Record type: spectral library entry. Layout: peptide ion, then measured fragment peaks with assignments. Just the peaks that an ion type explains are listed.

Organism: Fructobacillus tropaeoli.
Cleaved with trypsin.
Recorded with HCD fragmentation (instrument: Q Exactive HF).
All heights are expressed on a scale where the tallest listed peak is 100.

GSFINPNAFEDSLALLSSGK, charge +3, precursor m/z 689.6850
-----
1. 60.05[5] S immonium
2. 70.07[12] P immonium
3. 84.04[4] E-H2O immonium
4. 84.08[2] K-NH3 immonium
5. 86.10[100] L/I immonium
6. 87.06[3] N immonium
7. 102.06[6] E immonium
8. 117.07[1] a(2)+
9. 120.08[83] F immonium
10. 129.10[5] y(1)-H2O+
11. 130.09[2] y(1)-NH3+
12. 145.06[3] b(2)+
13. 147.11[4] y(1)+
14. 157.13[4] internal LA-CO
15. 173.13[4] internal SL-CO
16. 175.07[1] internal SS
17. 184.11[2] internal NP-CO
18. 185.13[5] internal LA
19. 186.09[1] internal NA
20. 186.12[3] y(2)-H2O+
21. 187.11[2] y(2)-NH3+
22. 191.12[2] internal AF-CO
23. 199.18[1] internal LL-CO
24. 201.12[3] internal SL
25. 204.13[11] y(2)+
26. 212.10[17] internal NP
27. 219.11[2] internal AF
28. 227.17[3] internal LL
29. 228.13[4] internal IN
30. 233.16[5] internal FI-CO
31. 249.12[2] internal FE-CO
32. 261.16[2] internal FI
33. 272.16[2] internal SLA
34. 273.16[1] y(3)-H2O+
35. 274.12[28] b(3)-H2O+
36. 277.12[4] internal FE
37. 283.14[11] internal PNA
38. 291.17[16] y(3)+
39. 292.13[14] b(3)+
40. 298.21[2] internal LAL
41. 326.15[2] internal NPN
42. 333.15[2] internal NAF
43. 360.19[2] y(4)-H2O+
44. 375.20[2] internal FIN
45. 377.22[7] a(4)+
46. 378.20[32] y(4)+
47. 387.19[2] internal DSLA
48. 392.14[2] internal FED
49. 397.18[3] internal NPNA
50. 405.21[5] b(4)+
51. 430.21[3] internal PNAF
52. 473.27[1] y(5)-H2O+
53. 491.28[20] y(5)+
54. 502.23[2] b(5)-NH3+
55. 519.25[3] b(5)+
56. 559.25[2] internal PNAFE
57. 604.37[13] y(6)+
58. 674.28[2] internal PNAFED
59. 675.40[20] y(7)+
60. 788.48[2] y(8)+
61. 875.52[2] y(9)+
-----
Assignment confidence: very high, 99%

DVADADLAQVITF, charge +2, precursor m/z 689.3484
-----
1. 72.08[63] V immonium
2. 74.06[35] T immonium
3. 84.04[7] Q-NH3 immonium
4. 86.10[100] L/I immonium
5. 101.07[8] Q immonium
6. 120.08[25] F immonium
7. 143.12[3] internal VA-CO
8. 166.09[51] y(1)+
9. 171.11[3] internal VA
10. 185.17[4] internal VI-CO
11. 187.07[5] internal AD
12. 187.11[67] a(2)+
13. 187.14[9] internal IT-CO
14. 197.13[3] internal IT-H2O
15. 200.10[6] internal AQ
16. 200.14[4] internal QV-CO
17. 201.12[5] internal DL-CO
18. 213.16[4] internal VI
19. 215.10[42] b(2)+
20. 215.14[14] internal IT
21. 228.13[20] internal QV
22. 229.12[3] internal DL
23. 249.12[10] y(2)-H2O+
24. 267.13[60] y(2)+
25. 286.14[9] b(3)+
26. 299.17[8] internal AQV
27. 300.15[4] internal ADL
28. 302.10[3] internal DAD
29. 313.19[3] internal LAQ
30. 314.21[3] internal VIT
31. 341.22[7] internal QVI
32. 371.19[3] internal ADLA
33. 373.14[7] internal ADAD
34. 401.17[5] b(4)+
35. 415.18[4] internal DADL
36. 428.21[3] internal DLAQ
37. 472.20[3] b(5)+
38. 587.23[3] b(6)+
39. 700.31[3] b(7)+
-----
Assignment confidence: very high, 99%

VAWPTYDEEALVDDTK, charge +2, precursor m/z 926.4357
-----
1. 70.07[29] P immonium
2. 72.08[8] V immonium
3. 74.06[2] T immonium
4. 86.10[8] L/I immonium
5. 129.10[4] y(1)-H2O+
6. 136.08[5] Y immonium
7. 143.12[5] a(2)+
8. 147.11[5] y(1)+
9. 159.09[100] W immonium
10. 171.11[13] b(2)+
11. 181.10[3] internal PT-H2O
12. 199.11[9] internal PT
13. 248.16[10] y(2)+
14. 258.12[4] internal AW
15. 265.12[1] internal TY
16. 357.19[3] b(3)+
17. 362.17[1] internal PTY
18. 363.19[3] y(3)+
19. 385.19[2] internal WPT
20. 477.20[3] internal PTYD
21. 478.21[5] y(4)+
22. 577.28[3] y(5)+
23. 690.36[2] y(6)+
24. 761.40[3] y(7)+
-----
Assignment confidence: very high, 99%

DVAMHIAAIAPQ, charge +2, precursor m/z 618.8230
-----
1. 70.07[45] P immonium
2. 72.08[23] V immonium
3. 84.05[6] Q-NH3 immonium
4. 86.10[47] L/I immonium
5. 88.04[2] a(1)+
6. 101.07[6] Q immonium
7. 104.05[2] M immonium
8. 110.07[14] H immonium
9. 129.07[1] y(1)-H2O+
10. 130.05[3] y(1)-NH3+
11. 141.10[6] internal AP-CO
12. 143.12[3] internal VA-CO
13. 147.08[25] y(1)+
14. 169.10[13] internal AP
15. 171.11[1] internal VA
16. 187.11[3] a(2)+
17. 215.10[1] b(2)+
18. 226.12[2] y(2)-H2O+
19. 227.10[7] y(2)-NH3+
20. 244.13[100] y(2)+
21. 251.15[1] internal HI
22. 286.14[2] b(3)+
23. 315.17[13] y(3)+
24. 322.19[2] internal HIA
25. 526.24[4] a(5)+
26. 554.24[8] b(5)+
27. 639.33[2] a(6)+
28. 667.32[4] b(6)+
29. 738.35[5] b(7)+
30. 809.40[4] b(8)+
-----
Assignment confidence: very high, 99%

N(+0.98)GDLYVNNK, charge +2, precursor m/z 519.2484
-----
1. 72.08[25] V immonium
2. 84.08[13] K-NH3 immonium
3. 86.10[90] L/I immonium
4. 87.06[6] N immonium
5. 88.04[8] a(1)+
6. 129.10[40] y(1)-H2O+
7. 130.09[9] y(1)-NH3+
8. 136.08[23] Y immonium
9. 145.06[28] a(2)+
10. 147.11[17] y(1)+
11. 173.06[46] b(2)+
12. 186.12[5] internal VN-CO
13. 201.12[21] internal DL-CO
14. 214.12[11] internal VN
15. 229.09[5] internal NN
16. 229.12[7] internal DL
17. 235.14[8] internal YV-CO
18. 244.13[8] y(2)-NH3+
19. 249.16[5] internal LY-CO
20. 261.16[22] y(2)+
21. 263.14[6] internal YV
22. 270.07[5] b(3)-H2O+
23. 277.15[5] internal LY
24. 288.08[100] b(3)+
25. 358.17[14] y(3)-NH3+
26. 373.17[15] a(4)+
27. 375.20[36] y(3)+
28. 377.18[4] internal YVN
29. 392.18[5] internal DLY
30. 401.16[11] b(4)+
31. 474.27[41] y(4)+
32. 620.31[5] y(5)-NH3+
33. 637.33[37] y(5)+
34. 750.41[4] y(6)+
-----
Assignment confidence: very high, 99%